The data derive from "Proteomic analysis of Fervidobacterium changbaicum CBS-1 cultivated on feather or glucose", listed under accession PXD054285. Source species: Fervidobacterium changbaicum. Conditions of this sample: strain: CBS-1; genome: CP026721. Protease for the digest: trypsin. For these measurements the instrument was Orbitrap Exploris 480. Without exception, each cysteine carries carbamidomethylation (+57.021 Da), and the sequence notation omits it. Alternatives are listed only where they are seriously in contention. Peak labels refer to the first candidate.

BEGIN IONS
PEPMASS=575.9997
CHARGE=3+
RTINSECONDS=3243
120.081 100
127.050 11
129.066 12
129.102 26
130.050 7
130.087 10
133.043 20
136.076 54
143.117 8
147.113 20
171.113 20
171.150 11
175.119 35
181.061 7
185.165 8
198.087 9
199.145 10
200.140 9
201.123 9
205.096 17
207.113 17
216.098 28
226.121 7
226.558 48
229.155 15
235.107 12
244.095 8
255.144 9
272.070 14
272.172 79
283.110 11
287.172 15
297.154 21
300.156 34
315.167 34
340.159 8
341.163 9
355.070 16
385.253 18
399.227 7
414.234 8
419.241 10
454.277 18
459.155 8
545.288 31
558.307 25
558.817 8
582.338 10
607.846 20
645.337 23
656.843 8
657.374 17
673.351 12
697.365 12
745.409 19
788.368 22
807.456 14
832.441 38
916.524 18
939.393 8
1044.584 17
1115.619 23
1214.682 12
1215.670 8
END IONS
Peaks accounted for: {"y1": 175.119, "y8": 916.524, "y9": 1044.584, "y10": 1115.619, "y10²⁺": 558.307, "y11": 1214.682, "y11²⁺": 607.846, "y12²⁺": 657.374, "b2": 171.113, "b3": 300.156, "a2": 143.117}
Best match: IGEIVVAQSENKGLIR
How sure: near certain, 99%
Alternative assignments: none
Calculated mass: 1724.9785 Da | Explained intensity: 19% | Cleavages seen: 8 of 15 | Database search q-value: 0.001 | Protein: Formate--tetrahydrofolate ligase (fhs, A0ABX5QRS8) | Protein positions: 221-236 | Protein's organism: Fervidobacterium changbaicum | Order taken from the database: I1-G2, S9-I15